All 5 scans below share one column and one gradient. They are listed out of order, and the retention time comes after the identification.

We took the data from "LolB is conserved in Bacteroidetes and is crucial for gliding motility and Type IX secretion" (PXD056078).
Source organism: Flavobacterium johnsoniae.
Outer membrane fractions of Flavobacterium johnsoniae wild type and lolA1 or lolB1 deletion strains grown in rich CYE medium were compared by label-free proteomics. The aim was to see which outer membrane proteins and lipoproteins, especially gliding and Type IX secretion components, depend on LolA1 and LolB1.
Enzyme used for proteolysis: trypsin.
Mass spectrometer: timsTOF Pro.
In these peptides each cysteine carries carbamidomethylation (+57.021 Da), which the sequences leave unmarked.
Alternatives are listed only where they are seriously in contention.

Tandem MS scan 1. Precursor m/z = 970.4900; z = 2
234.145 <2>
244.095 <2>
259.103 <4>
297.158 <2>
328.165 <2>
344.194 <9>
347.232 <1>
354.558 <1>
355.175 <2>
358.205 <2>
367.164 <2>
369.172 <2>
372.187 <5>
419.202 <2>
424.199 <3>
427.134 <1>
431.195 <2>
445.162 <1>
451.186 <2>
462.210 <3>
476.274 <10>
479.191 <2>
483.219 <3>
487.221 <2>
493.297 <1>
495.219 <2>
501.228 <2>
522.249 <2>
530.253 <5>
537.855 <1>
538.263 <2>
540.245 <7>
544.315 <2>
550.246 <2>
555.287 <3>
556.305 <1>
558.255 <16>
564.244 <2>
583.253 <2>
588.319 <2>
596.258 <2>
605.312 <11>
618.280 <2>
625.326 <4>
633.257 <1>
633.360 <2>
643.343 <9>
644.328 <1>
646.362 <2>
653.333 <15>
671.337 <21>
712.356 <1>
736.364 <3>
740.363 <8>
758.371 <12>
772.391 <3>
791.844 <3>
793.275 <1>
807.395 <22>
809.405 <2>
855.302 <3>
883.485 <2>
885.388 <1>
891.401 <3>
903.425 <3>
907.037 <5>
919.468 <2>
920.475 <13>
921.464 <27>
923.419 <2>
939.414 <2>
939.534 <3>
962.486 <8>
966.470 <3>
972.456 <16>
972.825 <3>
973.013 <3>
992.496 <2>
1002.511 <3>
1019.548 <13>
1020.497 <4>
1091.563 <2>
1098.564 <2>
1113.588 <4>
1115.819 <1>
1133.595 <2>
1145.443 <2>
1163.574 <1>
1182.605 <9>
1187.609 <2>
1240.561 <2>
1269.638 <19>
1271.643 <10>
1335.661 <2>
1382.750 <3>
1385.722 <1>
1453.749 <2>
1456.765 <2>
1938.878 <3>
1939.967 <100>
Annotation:
234.145,y2
259.103,b4
344.194,a5
347.232,y3
372.187,b5
476.274,y4
487.221,b6
540.245,b7-H2O
558.255,b7
605.312,y5
643.343,a8
653.333,b8-H2O
671.337,b8
736.364,y6
740.363,b9-H2O
758.371,b9
807.395,y7
903.425,b10-H2O
920.475,y8
1002.511,y9-NH3
1019.548,y9
1020.497,b11
1133.595,b12
1182.605,y10
1269.638,y11
1335.661,b14
1382.750,y12
1453.749,y13
1939.967,precursor
Top candidate: GGSGLDAISYVIAMEEISK
Confidence in the match: 99%
RT: 57.6 min

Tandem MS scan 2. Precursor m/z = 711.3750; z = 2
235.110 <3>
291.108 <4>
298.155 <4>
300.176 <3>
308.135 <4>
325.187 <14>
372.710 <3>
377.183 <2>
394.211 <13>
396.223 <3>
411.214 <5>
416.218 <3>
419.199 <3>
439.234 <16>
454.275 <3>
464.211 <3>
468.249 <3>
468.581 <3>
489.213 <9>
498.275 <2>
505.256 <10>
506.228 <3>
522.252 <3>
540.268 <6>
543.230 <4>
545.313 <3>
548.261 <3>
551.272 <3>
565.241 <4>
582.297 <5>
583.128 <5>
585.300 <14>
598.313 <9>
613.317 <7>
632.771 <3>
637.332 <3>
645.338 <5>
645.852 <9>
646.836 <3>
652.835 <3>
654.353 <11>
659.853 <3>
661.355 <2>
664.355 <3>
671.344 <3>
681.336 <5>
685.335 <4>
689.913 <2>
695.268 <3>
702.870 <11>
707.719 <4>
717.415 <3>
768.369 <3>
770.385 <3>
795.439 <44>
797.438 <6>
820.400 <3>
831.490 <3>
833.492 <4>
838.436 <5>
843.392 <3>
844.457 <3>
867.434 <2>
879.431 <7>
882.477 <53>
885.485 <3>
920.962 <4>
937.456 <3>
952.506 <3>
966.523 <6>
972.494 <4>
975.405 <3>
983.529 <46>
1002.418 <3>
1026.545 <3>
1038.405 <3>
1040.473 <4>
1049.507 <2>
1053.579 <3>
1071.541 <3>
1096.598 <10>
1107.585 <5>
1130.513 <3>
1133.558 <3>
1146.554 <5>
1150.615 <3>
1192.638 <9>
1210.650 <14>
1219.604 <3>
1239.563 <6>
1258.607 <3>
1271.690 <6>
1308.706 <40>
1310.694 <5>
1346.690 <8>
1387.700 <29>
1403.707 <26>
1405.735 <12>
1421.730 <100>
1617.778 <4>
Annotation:
298.155,a3
308.135,b3-H2O
325.187,int. PNL
439.234,b4
498.275,y4
540.268,b5
585.300,y5
645.338,y12-H2O++
645.852,y12-NH3++
654.353,y12++
702.870,precursor-NH3++
795.439,y7
882.477,y8
983.529,y9
1071.541,b10
1096.598,y10
1192.638,y11-H2O
1210.650,y11
1258.607,b12-NH3
Top candidate: NPNLTSPLSFGFK
Confidence in the match: 99%
RT: 45.8 min

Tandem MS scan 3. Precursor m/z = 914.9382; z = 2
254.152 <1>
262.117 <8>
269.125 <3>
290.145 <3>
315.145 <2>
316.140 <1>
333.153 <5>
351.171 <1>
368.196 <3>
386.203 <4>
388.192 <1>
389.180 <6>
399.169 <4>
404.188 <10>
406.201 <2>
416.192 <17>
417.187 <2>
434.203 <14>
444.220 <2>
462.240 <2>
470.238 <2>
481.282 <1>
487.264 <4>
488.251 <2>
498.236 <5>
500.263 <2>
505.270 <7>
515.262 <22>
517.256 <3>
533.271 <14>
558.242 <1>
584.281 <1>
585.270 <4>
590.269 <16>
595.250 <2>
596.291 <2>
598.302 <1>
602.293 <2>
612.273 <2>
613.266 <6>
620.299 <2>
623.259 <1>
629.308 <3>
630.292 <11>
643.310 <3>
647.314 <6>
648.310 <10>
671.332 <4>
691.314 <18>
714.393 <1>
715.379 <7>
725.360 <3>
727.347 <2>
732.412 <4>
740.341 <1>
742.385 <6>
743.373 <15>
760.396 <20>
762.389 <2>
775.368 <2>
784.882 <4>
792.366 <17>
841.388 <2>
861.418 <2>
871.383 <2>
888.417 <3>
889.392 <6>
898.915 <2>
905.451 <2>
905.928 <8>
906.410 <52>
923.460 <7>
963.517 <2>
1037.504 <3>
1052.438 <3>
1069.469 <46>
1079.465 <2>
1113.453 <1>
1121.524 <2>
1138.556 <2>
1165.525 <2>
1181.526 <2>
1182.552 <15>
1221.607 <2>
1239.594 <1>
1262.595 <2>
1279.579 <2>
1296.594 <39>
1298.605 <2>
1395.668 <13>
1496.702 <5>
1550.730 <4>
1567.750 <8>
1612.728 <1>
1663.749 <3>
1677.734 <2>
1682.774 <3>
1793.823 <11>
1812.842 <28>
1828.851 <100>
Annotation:
262.117,b2
290.145,y2
315.145,b3-H2O
333.153,b3
386.203,int. NATV
389.180,int. TTW
404.188,y3
416.192,b4-H2O
434.203,b4
515.262,b5-H2O
533.271,b5
590.269,y4
629.308,b6-H2O
630.292,b6-NH3
647.314,b6
691.314,y5
740.341,y12-NH3++
742.385,b7-H2O
743.373,b7-NH3
760.396,b7
775.368,y13-H2O++
792.366,y6
905.451,b8-H2O
905.928,precursor-H2O++
906.410,y7
923.460,b8
1037.504,b9
1052.438,y8-NH3
1069.469,y8
1121.524,b10-NH3
1138.556,b10
1165.525,y9-NH3
1182.552,y9
1239.594,b11
1279.579,y10-NH3
1296.594,y10
1395.668,y11
1496.702,y12
1550.730,y13-NH3
1567.750,y13
1828.851,precursor
Top candidate: FNATVNLYNTTWNDR
Confidence in the match: 99%
RT: 39.3 min

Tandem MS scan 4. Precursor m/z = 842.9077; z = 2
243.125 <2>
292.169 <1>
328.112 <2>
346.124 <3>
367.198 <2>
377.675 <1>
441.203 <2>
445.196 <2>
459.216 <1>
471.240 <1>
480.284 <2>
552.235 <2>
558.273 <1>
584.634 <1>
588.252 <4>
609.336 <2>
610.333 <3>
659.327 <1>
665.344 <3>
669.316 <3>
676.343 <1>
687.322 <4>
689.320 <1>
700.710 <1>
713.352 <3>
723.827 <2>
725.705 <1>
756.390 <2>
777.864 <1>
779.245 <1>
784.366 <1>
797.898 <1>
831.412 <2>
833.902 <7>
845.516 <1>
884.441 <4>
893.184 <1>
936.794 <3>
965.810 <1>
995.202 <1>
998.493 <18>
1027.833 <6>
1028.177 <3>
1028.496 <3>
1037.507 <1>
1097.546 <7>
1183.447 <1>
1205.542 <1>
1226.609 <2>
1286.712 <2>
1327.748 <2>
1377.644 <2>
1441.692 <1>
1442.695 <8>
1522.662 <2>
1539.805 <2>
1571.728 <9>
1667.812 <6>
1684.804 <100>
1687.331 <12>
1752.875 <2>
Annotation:
292.169,y2-H2O
346.124,int. EN(+0.98)T
367.198,y3
441.203,b4-H2O
445.196,int. N(+0.98)TEV
459.216,b4
480.284,y4
588.252,b5
609.336,y5
659.327,a6
669.316,b6-H2O
687.322,b6
756.390,y6
777.864,y13-NH3++
833.902,precursor-H2O++
884.441,y7
998.493,y8
1097.546,y9
1205.542,b10
1226.609,y10
1442.695,y12
1571.728,y13
1684.804,precursor
Top candidate: LEN(+0.98)TEVNQFELGYK
Confidence in the match: 95%
RT: 35.9 min

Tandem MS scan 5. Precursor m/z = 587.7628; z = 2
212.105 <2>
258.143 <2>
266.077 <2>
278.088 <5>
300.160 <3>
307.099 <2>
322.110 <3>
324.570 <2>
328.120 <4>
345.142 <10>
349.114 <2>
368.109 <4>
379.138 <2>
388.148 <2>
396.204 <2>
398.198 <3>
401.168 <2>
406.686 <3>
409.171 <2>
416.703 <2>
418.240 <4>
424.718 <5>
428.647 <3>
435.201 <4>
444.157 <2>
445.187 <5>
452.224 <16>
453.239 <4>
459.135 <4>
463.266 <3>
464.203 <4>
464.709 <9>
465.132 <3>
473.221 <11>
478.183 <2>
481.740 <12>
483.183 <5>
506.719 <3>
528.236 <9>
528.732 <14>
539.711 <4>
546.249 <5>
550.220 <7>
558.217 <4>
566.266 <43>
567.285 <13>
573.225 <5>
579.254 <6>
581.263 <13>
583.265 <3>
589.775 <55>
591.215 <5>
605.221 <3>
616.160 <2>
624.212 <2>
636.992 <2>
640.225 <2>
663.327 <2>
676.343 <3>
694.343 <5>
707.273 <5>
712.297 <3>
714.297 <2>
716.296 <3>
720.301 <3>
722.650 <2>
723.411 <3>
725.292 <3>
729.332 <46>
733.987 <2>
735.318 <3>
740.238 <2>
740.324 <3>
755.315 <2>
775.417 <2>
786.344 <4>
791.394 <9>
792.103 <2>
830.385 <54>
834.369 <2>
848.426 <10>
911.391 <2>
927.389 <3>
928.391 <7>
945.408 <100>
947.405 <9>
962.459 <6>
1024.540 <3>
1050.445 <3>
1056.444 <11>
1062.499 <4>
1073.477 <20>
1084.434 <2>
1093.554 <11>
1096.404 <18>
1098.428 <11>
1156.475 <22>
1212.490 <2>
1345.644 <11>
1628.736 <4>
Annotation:
212.105,b2-H2O
328.120,b3-NH3
345.142,b3
406.686,y6-H2O++
435.201,y3-NH3
452.224,y3
464.203,y7-H2O++
528.236,y8-H2O++
528.732,y8-NH3++
566.266,y4
579.254,precursor-NH3++
712.297,y5-NH3
729.332,y5
830.385,y6
927.389,y7-H2O
928.391,y7-NH3
945.408,y7
1056.444,y8-NH3
1073.477,y8
Top candidate: TQN(+0.98)TYNYNR
Confidence in the match: 99%
RT: 12.1 min